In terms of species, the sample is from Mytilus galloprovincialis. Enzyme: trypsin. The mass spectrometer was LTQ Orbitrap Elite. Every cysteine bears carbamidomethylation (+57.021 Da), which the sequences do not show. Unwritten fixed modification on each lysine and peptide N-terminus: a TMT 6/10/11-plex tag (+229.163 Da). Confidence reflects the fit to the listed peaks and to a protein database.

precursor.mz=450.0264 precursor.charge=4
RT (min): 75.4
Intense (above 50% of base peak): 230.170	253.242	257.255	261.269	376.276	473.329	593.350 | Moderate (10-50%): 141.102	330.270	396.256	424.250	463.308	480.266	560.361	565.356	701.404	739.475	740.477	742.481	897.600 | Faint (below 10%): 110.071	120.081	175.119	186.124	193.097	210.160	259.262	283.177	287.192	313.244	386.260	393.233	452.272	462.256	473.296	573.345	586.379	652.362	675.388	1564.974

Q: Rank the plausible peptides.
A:
- GHLDKLDPSK (prob. 0.99)

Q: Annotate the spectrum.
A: {"230.170": "whole tag", "376.276": "y1+", "560.361": "y3+", "424.250": "b2+", "463.308": "y2+", "701.404": "internal DKLD", "396.256": "a2+", "287.192": "b1+", "110.071": "Imm-H", "586.379": "internal LDK", "652.362": "b4+", "675.388": "y4+"}

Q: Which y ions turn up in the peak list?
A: y1, y2, y3 and y4.